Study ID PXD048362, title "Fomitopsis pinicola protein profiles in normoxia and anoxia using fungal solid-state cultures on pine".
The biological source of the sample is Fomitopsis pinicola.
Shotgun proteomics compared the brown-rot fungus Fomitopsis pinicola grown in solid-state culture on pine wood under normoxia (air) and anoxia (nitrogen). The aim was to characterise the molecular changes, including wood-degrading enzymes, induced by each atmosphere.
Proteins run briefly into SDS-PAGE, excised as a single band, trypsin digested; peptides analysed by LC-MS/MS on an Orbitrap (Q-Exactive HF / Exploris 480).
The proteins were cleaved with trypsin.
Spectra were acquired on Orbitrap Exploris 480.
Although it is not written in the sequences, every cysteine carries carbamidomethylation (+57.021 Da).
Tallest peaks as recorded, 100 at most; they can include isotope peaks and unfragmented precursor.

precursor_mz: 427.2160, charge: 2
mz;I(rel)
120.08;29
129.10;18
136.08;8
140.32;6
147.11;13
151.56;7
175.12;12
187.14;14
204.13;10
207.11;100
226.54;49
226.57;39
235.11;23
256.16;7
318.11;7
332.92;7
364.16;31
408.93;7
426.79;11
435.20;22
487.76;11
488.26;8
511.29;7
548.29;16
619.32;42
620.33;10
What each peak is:
120.08 imm F
129.10 y_1-H2O+
147.11 y_1+
204.13 y_2+
207.11 a_2+
235.11 b_2+
256.16 int. AIA
364.16 y_3+
435.20 y_4+
548.29 y_5+
619.32 y_6+
620.33 y_6+ isotope
Peptide candidates:
#1 SFAIACGK (50%)
#2 SFALACGK (50%)
Leucine and isoleucine cannot be told apart here.
Measured neutral mass: 852.417 Da